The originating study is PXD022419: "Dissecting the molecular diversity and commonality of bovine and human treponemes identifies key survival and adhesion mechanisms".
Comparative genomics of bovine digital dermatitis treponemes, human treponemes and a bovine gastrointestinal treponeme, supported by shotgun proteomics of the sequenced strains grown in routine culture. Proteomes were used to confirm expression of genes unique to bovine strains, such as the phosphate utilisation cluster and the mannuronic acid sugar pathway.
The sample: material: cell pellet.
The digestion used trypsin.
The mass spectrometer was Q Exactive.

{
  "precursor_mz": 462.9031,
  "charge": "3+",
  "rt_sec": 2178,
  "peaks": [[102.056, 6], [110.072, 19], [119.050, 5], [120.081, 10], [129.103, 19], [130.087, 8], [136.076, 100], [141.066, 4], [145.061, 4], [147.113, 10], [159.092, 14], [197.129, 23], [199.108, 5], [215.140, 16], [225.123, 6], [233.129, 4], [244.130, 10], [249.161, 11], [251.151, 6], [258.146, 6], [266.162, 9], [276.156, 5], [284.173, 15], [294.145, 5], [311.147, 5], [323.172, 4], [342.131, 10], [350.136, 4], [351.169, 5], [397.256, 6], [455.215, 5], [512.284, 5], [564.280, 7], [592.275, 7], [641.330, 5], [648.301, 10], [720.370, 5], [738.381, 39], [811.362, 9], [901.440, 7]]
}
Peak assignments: 147.113: y1 | 284.173: y2 | 397.256: y3 | 512.284: y4 | 641.330: y5 | 738.381: y6 | 901.440: y7 | 129.103: y1-H2O | 130.087: y1-NH3 | 266.162: y2-H2O | 720.370: y6-H2O | 564.280: y10-NH3^2+ | 225.123: b2-H2O | 102.056: a1 | 215.140: a2 | 145.061: int(SG) | 244.130: int(SGV) | 251.151: int(LH) | 258.146: int(LSG) | 342.131: int(PED) | 455.215: int(PEDL) | 592.275: int(PEDLH) | 110.072: imm H | 136.076: imm Y
Putative peptide: ELSGVYPEDLHK
Confidence: very high
Formula: C62H95N15O21; Calculated monoisotopic mass: 1385.6827 Da; Precursor error: +3.4 ppm; Bond coverage: 7 of 11; Source protein: Isoleucine--tRNA ligase (ileS, A0AA87NP28); Residues: 526-537; Residues whose order the peaks leave open: E1-V5